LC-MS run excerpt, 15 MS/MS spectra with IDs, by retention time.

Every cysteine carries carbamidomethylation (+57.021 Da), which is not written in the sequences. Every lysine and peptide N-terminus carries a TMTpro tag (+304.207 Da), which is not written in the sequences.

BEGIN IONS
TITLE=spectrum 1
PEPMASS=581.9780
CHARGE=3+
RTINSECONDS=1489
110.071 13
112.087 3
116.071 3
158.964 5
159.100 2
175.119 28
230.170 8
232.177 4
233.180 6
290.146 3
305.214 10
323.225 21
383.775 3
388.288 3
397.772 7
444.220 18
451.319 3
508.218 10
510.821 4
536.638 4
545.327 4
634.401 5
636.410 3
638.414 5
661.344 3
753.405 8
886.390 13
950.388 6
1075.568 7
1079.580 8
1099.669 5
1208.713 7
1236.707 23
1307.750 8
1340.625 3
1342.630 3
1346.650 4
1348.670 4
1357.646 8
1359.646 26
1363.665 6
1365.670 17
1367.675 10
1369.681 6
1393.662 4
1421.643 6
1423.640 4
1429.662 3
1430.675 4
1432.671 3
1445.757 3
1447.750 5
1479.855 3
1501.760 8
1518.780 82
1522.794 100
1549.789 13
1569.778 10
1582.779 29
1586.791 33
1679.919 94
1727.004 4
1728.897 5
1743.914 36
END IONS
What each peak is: 112.087 is imm. R-NH3, 175.119 is y1, 290.146 is y2, 305.214 is intact tag, 397.772 is b2^2+, 444.220 is y4-CH4SO, 508.218 is y4, 510.821 is b4^2+, 886.390 is y8-CH4SO, 950.388 is y8, 1208.713 is a6, 1236.707 is b6, 1307.750 is b7, 1365.670 is y9-NH3, 1743.914 is p
Candidate: GKPETDAM(+15.99)DR (0.90)
Formula: C60[13C]14H124N16[15N]4O25S
Precursor error: +0.2 ppm
Source protein: Tight junction protein ZO-1 (Tjp1, A0A0G2K2P5)
Location: 1401-1410
Order taken from the database: G1-K2, P3-E4, T5-D6

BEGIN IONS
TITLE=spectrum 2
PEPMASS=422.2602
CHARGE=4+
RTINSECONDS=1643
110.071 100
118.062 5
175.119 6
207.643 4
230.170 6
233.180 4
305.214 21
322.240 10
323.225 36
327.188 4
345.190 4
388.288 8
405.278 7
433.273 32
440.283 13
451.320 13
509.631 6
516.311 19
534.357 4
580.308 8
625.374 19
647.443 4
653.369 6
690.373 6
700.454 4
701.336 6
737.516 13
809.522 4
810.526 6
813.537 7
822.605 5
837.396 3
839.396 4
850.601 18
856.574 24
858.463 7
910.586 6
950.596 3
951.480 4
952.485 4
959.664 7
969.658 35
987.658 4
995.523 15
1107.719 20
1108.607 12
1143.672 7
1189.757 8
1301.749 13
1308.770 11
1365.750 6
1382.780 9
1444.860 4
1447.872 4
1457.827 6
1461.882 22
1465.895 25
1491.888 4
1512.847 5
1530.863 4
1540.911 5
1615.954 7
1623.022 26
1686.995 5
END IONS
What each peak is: 110.071 is imm. H, 305.214 is intact tag, 327.188 is b3^2+, 433.273 is b5^2+, 451.320 is y1, 625.374 is a3, 653.369 is b3
Candidate: HPNVIQELK (0.85)
Formula: C64[13C]14H130N16[15N]4O20
Precursor error: -0.3 ppm
Order taken from the database: H1-N3, V4-I5, Q6-L8

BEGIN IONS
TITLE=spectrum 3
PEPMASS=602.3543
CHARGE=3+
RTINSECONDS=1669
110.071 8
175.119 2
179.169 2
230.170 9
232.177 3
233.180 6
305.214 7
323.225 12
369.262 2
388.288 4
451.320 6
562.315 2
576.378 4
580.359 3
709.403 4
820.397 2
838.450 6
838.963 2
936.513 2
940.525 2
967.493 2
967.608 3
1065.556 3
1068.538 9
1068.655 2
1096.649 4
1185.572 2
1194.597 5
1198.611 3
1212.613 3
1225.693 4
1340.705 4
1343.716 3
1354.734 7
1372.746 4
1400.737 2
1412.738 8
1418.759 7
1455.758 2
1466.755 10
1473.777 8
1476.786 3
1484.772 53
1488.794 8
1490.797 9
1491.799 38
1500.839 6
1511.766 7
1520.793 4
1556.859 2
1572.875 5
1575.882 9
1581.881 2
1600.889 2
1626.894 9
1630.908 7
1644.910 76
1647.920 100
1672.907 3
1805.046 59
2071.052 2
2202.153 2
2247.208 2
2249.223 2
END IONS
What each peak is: 305.214 is intact tag, 369.262 is b1^2+, 451.320 is y1, 580.359 is y2, 709.403 is y3, 838.450 is y4, 967.493 is y5, 967.608 is b3, 1068.538 is y6, 1068.655 is a4, 1096.649 is b4, 1225.693 is b5, 1354.734 is b6, 1805.046 is p
Candidate: KTEEEEK (0.90)
Formula: C60[13C]21H136N12[15N]6O26
Precursor error: +0.6 ppm
Order taken from the database: none

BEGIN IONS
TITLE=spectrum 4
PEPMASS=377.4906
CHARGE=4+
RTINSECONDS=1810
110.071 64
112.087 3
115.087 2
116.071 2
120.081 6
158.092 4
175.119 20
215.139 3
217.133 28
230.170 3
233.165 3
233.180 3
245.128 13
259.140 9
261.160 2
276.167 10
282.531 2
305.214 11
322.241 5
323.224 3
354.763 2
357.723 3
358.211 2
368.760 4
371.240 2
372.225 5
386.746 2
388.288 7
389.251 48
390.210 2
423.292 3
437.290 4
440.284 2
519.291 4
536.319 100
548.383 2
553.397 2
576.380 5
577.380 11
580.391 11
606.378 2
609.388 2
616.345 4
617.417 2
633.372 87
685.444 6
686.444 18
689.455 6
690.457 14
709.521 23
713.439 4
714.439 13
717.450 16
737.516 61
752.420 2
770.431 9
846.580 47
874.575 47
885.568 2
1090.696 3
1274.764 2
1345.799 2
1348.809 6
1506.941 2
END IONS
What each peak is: 110.071 is imm. H, 112.087 is imm. R-NH3, 120.081 is imm. F, 158.092 is y1-NH3, 175.119 is y1, 215.139 is int LT, 217.133 is int PF-CO, 233.165 is int FL-CO, 245.128 is int PF, 259.140 is y2-NH3, 261.160 is int FL, 276.167 is y2, 305.214 is intact tag, 358.211 is int PFL, 371.240 is y3-H2O, 372.225 is y3-NH3, 389.251 is y3, 519.291 is y4-NH3, 536.319 is y4, 616.345 is y5-NH3, 633.372 is y5, 709.521 is a1, 737.516 is b1, 752.420 is y6-H2O, 770.431 is y6, 846.580 is a2, 874.575 is b2, 1506.941 is p
Candidate: KHPFLTR (0.99)
Formula: C58[13C]14H117N15[15N]4O15
Precursor error: +0.4 ppm
Source protein: GID complex subunit 4 (Gid4, A0A8I6AAM6)
Location: 112-118
Order taken from the database: none

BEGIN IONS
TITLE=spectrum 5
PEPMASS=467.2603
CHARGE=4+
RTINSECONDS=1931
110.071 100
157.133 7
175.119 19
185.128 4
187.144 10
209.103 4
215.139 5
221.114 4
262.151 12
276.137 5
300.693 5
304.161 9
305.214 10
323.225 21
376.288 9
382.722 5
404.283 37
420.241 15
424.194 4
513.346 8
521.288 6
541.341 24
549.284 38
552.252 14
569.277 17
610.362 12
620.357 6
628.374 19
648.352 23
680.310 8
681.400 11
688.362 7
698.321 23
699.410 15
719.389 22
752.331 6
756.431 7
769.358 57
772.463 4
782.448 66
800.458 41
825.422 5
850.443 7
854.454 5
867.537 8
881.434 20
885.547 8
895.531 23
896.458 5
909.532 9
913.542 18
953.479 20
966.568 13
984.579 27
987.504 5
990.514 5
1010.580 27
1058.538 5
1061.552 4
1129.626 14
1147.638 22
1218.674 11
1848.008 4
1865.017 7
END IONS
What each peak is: 110.071 is imm. H, 157.133 is int LA-CO, 175.119 is y1, 185.128 is int LA, 187.144 is int TL-CO, 215.139 is int TL, 221.114 is y3^2+, 276.137 is y4-H2O^2+, 304.161 is y2, 305.214 is intact tag, 376.288 is a1, 404.283 is b1, 424.194 is y3-NH3, 513.346 is a2, 541.341 is b2, 552.252 is y4-NH3, 569.277 is y4, 610.362 is b3-H2O, 628.374 is b3, 680.310 is y5-H2O, 681.400 is b4-H2O, 698.321 is y5, 699.410 is b4, 752.331 is y6-NH3, 769.358 is y6, 772.463 is a5, 782.448 is b5-H2O, 800.458 is b5, 885.547 is a6, 895.531 is b6-H2O, 913.542 is b6, 953.479 is y8, 966.568 is b7-H2O, 984.579 is b7
Candidate: VHSATLAIAEQHER (0.99)
Formula: C74[13C]7H133N23[15N]2O25
Precursor error: +2.2 ppm
Order taken from the database: none

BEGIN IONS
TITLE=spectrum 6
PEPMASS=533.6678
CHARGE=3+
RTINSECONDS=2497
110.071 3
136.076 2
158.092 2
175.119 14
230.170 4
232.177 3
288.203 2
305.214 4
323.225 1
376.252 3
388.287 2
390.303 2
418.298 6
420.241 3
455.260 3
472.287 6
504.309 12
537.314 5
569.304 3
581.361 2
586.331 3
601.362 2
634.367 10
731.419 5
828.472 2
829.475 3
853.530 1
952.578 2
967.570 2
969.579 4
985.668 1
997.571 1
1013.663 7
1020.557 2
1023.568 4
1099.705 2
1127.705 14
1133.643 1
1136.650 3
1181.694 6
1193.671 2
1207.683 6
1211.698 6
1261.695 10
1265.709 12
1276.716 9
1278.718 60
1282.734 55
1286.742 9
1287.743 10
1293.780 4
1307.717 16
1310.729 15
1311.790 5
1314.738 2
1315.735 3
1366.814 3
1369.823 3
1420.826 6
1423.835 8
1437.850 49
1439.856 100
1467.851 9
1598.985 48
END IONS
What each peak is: 136.076 is imm. Y, 158.092 is y1-NH3, 175.119 is y1, 288.203 is y2, 305.214 is intact tag, 390.303 is a1, 418.298 is b1, 455.260 is y4-NH3, 472.287 is y4, 569.304 is y5-NH3, 581.361 is b2, 586.331 is y5, 985.668 is a3, 1013.663 is b3, 1099.705 is a4, 1127.705 is b4, 1181.694 is y7, 1293.780 is b6-H2O, 1311.790 is b6, 1598.985 is p
Candidate: IYKNPSLR (0.90)
Formula: C61[13C]14H125N15[15N]4O18
Precursor error: +0.9 ppm
Source protein: Adenylyl cyclase-associated protein 2 (Cap2, P52481)
Location: 287-294
Order taken from the database: P5-S6

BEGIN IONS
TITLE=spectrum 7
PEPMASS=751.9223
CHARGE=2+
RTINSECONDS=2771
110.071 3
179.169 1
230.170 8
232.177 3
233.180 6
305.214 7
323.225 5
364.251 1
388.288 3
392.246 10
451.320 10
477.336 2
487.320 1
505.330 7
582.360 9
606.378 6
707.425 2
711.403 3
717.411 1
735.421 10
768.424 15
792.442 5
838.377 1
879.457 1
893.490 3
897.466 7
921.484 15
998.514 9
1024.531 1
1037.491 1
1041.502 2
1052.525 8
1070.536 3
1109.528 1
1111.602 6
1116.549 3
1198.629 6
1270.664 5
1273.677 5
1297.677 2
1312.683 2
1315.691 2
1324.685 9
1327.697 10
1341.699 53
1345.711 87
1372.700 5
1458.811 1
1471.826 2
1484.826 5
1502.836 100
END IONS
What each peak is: 305.214 is intact tag, 364.251 is a1, 392.246 is b1, 451.320 is y1, 477.336 is a2, 487.320 is b2-H2O, 505.330 is b2, 582.360 is y2, 606.378 is b3, 707.425 is a4, 711.403 is y3, 717.411 is b4-H2O, 735.421 is b4, 768.424 is y4, 792.442 is b5, 879.457 is y5-H2O, 893.490 is a6, 897.466 is y5, 921.484 is b6, 998.514 is y6, 1024.531 is a7, 1052.525 is b7, 1111.602 is y7, 1502.836 is p
Candidate: SLTEGEMK (0.99)
Formula: C52[13C]14H113N11[15N]4O21S
Precursor error: -0.5 ppm
Source protein: SAM and SH3 domain containing 1 (Sash1, A0A8I6GLI1)
Location: 384-391
Order taken from the database: none

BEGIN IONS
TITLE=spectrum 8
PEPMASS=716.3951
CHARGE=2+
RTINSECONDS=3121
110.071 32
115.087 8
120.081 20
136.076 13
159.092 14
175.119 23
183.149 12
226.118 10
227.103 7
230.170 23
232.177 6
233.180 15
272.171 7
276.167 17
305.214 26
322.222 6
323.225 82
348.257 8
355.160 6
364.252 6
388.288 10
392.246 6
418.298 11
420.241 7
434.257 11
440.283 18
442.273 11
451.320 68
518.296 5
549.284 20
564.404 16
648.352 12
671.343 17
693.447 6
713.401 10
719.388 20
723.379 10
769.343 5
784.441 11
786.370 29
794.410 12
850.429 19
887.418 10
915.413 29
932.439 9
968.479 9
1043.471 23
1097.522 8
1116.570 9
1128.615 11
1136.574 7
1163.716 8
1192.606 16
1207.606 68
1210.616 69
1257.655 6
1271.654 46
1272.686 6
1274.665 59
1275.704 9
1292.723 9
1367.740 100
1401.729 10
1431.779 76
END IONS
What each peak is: 305.214 is intact tag, 434.257 is b1, 451.320 is y1, 549.284 is b2, 648.352 is b3, 713.401 is y3, 719.388 is b4, 784.441 is y4, 850.429 is b5, 1431.779 is p
Candidate: EDVAMMK (0.90)
Formula: C49[13C]14H108N10[15N]4O18S2
Precursor error: -0.1 ppm
Source protein: Spectrin repeat containing nuclear envelope protein 1 (Syne1, A0ABK0LEP2)
Location: 1718-1724
Order taken from the database: none

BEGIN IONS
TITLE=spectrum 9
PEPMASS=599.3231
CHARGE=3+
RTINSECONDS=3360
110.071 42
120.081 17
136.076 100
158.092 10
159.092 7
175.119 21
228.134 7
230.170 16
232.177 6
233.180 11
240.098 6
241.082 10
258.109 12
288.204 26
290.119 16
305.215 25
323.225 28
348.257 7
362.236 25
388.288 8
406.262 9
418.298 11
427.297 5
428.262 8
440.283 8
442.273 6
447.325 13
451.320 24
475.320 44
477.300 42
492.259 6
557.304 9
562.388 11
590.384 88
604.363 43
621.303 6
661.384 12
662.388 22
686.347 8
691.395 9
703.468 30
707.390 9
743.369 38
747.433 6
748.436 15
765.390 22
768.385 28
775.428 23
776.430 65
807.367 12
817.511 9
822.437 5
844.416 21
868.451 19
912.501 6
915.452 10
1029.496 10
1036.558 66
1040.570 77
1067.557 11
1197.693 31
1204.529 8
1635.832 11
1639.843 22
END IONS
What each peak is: 158.092 is y1-NH3, 175.119 is y1, 305.215 is intact tag, 406.262 is b1, 428.262 is y4-CH4SO, 477.300 is b2, 492.259 is y4, 557.304 is y5-CH4SO, 562.388 is a3, 590.384 is b3, 621.303 is y5, 686.347 is y6-CH4SO, 703.468 is b4, 743.369 is y7-CH4SO, 807.367 is y7, 817.511 is b5, 844.416 is y8-CH4SO, 915.452 is y9-CH4SO, 1029.496 is y10-CH4SO
Candidate: TALINATGEEVAM(+15.99)R (0.99)
Formula: C69[13C]7H131N19[15N]2O26S
Precursor error: +0.2 ppm
Order taken from the database: A6-T7, G8-E9, V11-M13

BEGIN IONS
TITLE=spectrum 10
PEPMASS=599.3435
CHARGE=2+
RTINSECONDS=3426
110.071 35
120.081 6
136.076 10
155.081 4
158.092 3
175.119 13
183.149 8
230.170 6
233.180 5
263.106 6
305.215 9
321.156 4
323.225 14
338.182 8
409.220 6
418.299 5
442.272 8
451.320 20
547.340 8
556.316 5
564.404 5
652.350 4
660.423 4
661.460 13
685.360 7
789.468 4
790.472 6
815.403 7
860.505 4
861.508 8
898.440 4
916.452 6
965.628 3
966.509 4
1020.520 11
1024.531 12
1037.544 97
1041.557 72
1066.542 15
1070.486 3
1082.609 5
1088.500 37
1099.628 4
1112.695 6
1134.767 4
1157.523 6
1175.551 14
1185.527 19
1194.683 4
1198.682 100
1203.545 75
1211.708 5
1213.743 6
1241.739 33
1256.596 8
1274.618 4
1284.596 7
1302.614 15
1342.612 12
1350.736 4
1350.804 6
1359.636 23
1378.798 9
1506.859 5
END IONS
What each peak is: 136.076 is imm. Y, 158.092 is y1-NH3, 175.119 is y1, 305.215 is intact tag, 321.156 is y2-NH3, 338.182 is y2, 409.220 is y3, 418.299 is b1, 547.340 is b2, 660.423 is b3, 789.468 is b4, 860.505 is b5
Candidate: LELEAYR (0.90)
Formula: C48[13C]7H89N11[15N]2O16
Precursor error: -0.1 ppm
Source protein: Telomeric repeat-binding factor 2-interacting protein 1 (Terf2ip, Q5EAN7)
Location: 94-100
Order taken from the database: none

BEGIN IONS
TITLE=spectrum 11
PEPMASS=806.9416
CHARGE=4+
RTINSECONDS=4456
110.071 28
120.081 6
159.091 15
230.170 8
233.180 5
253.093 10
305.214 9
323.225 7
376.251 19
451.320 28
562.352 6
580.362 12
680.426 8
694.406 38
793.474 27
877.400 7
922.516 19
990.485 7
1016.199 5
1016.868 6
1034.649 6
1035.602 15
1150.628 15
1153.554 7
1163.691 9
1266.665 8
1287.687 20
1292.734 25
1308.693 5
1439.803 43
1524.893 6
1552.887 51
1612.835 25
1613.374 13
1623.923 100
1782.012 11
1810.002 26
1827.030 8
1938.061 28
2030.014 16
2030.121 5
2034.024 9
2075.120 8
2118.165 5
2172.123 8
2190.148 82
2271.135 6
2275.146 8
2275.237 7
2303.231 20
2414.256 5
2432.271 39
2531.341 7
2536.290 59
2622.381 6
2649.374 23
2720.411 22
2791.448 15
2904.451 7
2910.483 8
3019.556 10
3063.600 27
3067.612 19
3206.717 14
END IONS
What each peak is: 110.071 is imm. H, 120.081 is imm. F, 159.091 is imm. W, 253.093 is int HD, 305.214 is intact tag, 376.251 is b1, 451.320 is y1, 562.352 is y2-H2O, 580.362 is y2, 694.406 is y3, 793.474 is y4, 922.516 is y5, 1034.649 is b4, 1035.602 is y6, 1150.628 is y7, 1163.691 is b5, 1287.687 is y8, 1292.734 is b6, 1439.803 is b7, 1524.893 is a8, 1552.887 is b8, 1623.923 is b9, 1782.012 is a10, 1810.002 is b10, 1938.061 is b11, 2075.120 is b12, 2172.123 is b13-H2O, 2190.148 is b13, 2275.237 is a14, 2303.231 is b14, 2414.256 is b15-H2O, 2432.271 is b15, 2531.341 is b16
Candidate: APEKEEFLAWQHDLEVNEK (0.99)
Formula: C128[13C]21H229N29[15N]6O43
Precursor error: +1.2 ppm
Source protein: 5'-AMP-activated protein kinase subunit beta-1 (Prkab1, P80386)
Location: 54-72
Order taken from the database: P2-K4

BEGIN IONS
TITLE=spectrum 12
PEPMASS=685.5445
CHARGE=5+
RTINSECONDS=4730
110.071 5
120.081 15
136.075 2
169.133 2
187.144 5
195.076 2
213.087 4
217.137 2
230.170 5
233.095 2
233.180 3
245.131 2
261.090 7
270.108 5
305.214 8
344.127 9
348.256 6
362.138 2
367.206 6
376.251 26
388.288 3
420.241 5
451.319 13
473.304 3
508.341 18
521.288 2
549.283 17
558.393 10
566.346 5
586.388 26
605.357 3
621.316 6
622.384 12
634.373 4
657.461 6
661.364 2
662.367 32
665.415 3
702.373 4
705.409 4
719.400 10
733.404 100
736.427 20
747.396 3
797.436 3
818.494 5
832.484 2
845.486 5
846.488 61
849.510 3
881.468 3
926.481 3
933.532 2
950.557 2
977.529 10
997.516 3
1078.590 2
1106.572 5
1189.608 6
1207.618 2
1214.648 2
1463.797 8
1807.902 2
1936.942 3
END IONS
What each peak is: 110.071 is imm. H, 120.081 is imm. F, 305.214 is intact tag, 451.319 is y1, 566.346 is y2, 621.316 is b3, 665.415 is y3, 881.468 is b5, 1214.648 is b8, 1807.902 is b13, 1936.942 is b14
Candidate: SNDLFPVHHLDNNEFCPGDFVVDK (0.90)
Formula: C141[13C]14H229N35[15N]4O46S
Precursor error: +0.3 ppm
Source protein: (E3-independent) E2 ubiquitin-conjugating enzyme (Ube2o, A0A8I6A0W6)
Location: 568-591
Order taken from the database: S1-D3, L4-F5, P6-H8, H9-N13, F15-V21
Probably co-isolated: DEIAIMETINNGK (3+), giving 508.341 is y2, 549.283 is b2, 622.384 is y3, 662.367 is b3, 733.404 is b4, 736.427 is y4, 846.488 is b5, 849.510 is y5, 950.557 is y6, 977.529 is b6, 1106.572 is b7, 1207.618 is b8

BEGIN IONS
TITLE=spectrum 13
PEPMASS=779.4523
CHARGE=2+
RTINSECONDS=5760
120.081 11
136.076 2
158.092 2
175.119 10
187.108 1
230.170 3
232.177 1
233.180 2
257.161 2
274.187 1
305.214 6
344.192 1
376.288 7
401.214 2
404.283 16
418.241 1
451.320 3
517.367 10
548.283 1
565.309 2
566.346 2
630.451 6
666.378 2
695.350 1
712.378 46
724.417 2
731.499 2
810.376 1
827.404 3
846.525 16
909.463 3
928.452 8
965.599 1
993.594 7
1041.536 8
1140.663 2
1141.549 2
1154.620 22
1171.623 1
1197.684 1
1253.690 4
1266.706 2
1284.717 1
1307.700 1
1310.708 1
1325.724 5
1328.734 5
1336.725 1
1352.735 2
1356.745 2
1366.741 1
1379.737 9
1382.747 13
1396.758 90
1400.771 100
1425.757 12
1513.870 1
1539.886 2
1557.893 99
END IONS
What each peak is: 120.081 is imm. F, 158.092 is y1-NH3, 175.119 is y1, 257.161 is y2-NH3, 274.187 is y2, 305.214 is intact tag, 344.192 is y3-NH3, 376.288 is a1, 401.214 is y4-NH3, 404.283 is b1, 418.241 is y4, 517.367 is b2, 548.283 is y5-NH3, 565.309 is y5, 630.451 is b3, 695.350 is y6-NH3, 712.378 is y6, 731.499 is b4, 810.376 is y7-NH3, 827.404 is y7, 846.525 is b5, 928.452 is y8, 965.599 is a6, 993.594 is b6, 1041.536 is y9, 1140.663 is b7, 1154.620 is y10, 1197.684 is b8, 1266.706 is b9-H2O, 1284.717 is b9, 1557.893 is p
Candidate: VLITDFFGSVR (0.99)
Formula: C67[13C]7H117N15[15N]2O19
Precursor error: +0.9 ppm
Order taken from the database: none

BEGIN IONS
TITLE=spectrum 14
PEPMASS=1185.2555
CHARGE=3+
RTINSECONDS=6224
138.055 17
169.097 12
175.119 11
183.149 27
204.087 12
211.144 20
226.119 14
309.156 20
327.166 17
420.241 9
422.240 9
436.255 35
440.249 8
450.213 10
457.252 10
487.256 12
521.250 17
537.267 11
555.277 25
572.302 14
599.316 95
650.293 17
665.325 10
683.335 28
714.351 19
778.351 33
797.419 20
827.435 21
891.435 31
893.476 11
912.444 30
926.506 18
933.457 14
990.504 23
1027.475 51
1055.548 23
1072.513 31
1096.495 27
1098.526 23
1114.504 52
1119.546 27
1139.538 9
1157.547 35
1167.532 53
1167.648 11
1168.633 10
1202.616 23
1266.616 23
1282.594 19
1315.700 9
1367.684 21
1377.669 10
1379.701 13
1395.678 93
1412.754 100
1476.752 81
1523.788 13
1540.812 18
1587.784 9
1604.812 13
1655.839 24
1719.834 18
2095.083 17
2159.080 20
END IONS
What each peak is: 169.097 is int AP, 175.119 is y1, 183.149 is int PL-CO, 211.144 is int PL, 226.119 is int QP, 327.166 is int PAGT, 436.255 is b1, 440.249 is int PAGTL, 450.213 is y3, 457.252 is y4-CH4SO, 487.256 is int PLFE, 521.250 is y4, 555.277 is int PAGTLD, 599.316 is b2, 650.293 is y5, 714.351 is y6-CH4SO, 778.351 is y6, 797.419 is b4, 827.435 is y7-CH4SO, 891.435 is y7, 912.444 is b5, 926.506 is y8-CH4SO, 990.504 is y8, 1027.475 is b6, 1055.548 is y9-CH4SO, 1096.495 is b7-H2O, 1114.504 is b7, 1119.546 is y9, 1167.532 is b8-H2O, 1202.616 is y10-CH4SO, 1266.616 is y10, 1282.594 is b9, 1315.700 is y11-CH4SO, 1367.684 is a10, 1377.669 is b10-H2O, 1379.701 is y11, 1395.678 is b10, 1412.754 is y12-CH4SO, 1476.752 is y12, 1540.812 is y13-CH4SO, 1587.784 is y13-NH3, 1604.812 is y13, 1655.839 is y14-CH4SO, 1719.834 is y14, 2095.083 is y19-CH4SO, 2159.080 is y19
Candidate: MYPTDDSAPLPAGTLDQPLFEVIQEAM(+15.99)QR (0.99)
Formula: C150[13C]7H246N36[15N]2O51S2
Precursor error: +0.2 ppm
Source protein: Glycogen debranching enzyme (Agl, A6HVA9)
Location: 1182-1210
Order taken from the database: P3-T4, A8-P9, P11-L15, M27-Q28

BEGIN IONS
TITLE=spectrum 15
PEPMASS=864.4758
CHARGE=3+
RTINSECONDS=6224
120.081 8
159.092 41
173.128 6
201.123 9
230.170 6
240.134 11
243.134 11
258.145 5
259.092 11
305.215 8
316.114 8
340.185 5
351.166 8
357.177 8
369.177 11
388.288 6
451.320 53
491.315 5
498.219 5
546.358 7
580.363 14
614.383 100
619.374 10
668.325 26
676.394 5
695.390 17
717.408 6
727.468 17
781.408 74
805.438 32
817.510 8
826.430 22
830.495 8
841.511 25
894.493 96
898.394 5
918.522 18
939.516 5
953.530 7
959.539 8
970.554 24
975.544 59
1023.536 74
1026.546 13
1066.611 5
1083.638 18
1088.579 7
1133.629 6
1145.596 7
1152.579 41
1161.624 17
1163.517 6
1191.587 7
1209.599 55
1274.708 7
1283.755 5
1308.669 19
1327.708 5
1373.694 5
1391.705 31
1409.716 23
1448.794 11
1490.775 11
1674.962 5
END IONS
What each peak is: 173.128 is int VT-CO, 201.123 is int VT, 240.134 is int GVT-H2O, 243.134 is int LE, 258.145 is int GVT, 259.092 is int EE, 305.215 is intact tag, 316.114 is int EEG, 357.177 is int IEN, 451.320 is y1, 614.383 is y2, 668.325 is b3, 717.408 is b4-CH4SO, 727.468 is y3, 781.408 is b4, 830.495 is b5-CH4SO, 841.511 is y4, 894.493 is b5, 953.530 is y5-NH3, 959.539 is b6-CH4SO, 970.554 is y5, 1023.536 is b6, 1066.611 is y6-NH3, 1083.638 is y6, 1088.579 is b7-CH4SO, 1145.596 is b8-CH4SO, 1152.579 is b7, 1191.587 is b8-H2O, 1209.599 is b8, 1283.755 is y8, 1308.669 is b9, 1391.705 is b10-H2O, 1409.716 is b10, 1490.775 is b11-H2O
Candidate: M(+15.99)TDLLEEGVTVIENIYK (0.99)
Formula: C103[13C]14H193N21[15N]4O37S
Precursor error: -0.2 ppm
Source protein: Syntaxin binding protein 3 (Stxbp3, Q99PV2)
Location: 51-67
Order taken from the database: M1-D3

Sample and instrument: organism=Rattus norvegicus. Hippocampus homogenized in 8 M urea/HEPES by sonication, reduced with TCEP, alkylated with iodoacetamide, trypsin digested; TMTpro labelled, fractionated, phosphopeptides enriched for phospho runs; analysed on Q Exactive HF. Conditions of this sample: material: hippocampus; time: aged (70 weeks old at start); tmt mix: ethanol gavage and water gavage rats; fraction: 22. For digestion, trypsin was used. Tandem mass spectra were obtained on Q Exactive HF.